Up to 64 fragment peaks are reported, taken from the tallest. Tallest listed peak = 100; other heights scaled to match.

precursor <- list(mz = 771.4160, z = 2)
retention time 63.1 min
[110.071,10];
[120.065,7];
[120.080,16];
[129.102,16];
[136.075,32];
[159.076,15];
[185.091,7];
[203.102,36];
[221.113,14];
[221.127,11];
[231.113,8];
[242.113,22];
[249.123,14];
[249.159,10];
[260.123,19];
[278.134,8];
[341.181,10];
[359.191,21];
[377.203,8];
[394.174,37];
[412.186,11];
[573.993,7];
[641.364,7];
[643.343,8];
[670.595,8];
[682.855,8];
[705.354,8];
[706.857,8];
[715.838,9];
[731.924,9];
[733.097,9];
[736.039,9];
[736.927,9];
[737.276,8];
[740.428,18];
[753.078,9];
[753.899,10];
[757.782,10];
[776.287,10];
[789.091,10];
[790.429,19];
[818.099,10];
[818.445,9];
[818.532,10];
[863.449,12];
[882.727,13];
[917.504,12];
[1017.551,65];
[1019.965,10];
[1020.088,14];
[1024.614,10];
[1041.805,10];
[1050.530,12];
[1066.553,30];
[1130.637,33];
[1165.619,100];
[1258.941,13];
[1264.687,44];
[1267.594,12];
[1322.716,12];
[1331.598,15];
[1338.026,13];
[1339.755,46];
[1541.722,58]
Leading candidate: FTYINLDKAVVGTT
Probability: 99%
Chemical formula: C71H112N16O22 | Precursor error: +2.4 ppm | Explained intensity: 51% | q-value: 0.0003 | Taxon: Bos taurus | Order not fixed by the main ion series: F1-T2, N5-L6, D7-A9
Labelled peaks: 120.07 y1; 221.11 y2; 278.13 y3; 377.20 y4; 790.43 y8; 1017.55 y10; 1130.64 y11; 249.12 b2; 412.19 b3; 1066.55 b9; 1165.62 b10; 1264.69 b11; 203.10 y2-H2O; 260.12 y3-H2O; 359.19 y4-H2O; 231.11 b2-H2O; 394.17 b3-H2O; 221.13 a2; 159.08 internal GT; 120.08 F immonium; 136.08 Y immonium

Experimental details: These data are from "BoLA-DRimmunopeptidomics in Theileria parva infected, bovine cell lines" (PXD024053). Organism: Bos taurus. Immunopeptidomics of Theileria parva-infected bovine lymphocyte cell lines with defined BoLA genotypes, to identify parasite peptides presented by BoLA-I and BoLA-DR as candidate T-cell antigens. These runs hold BoLA-DR (ILA-21) eluted peptides from individual cell lines, split into pooled odd and even HPLC fractions. The peptides went into the measurement without being digested by a protease.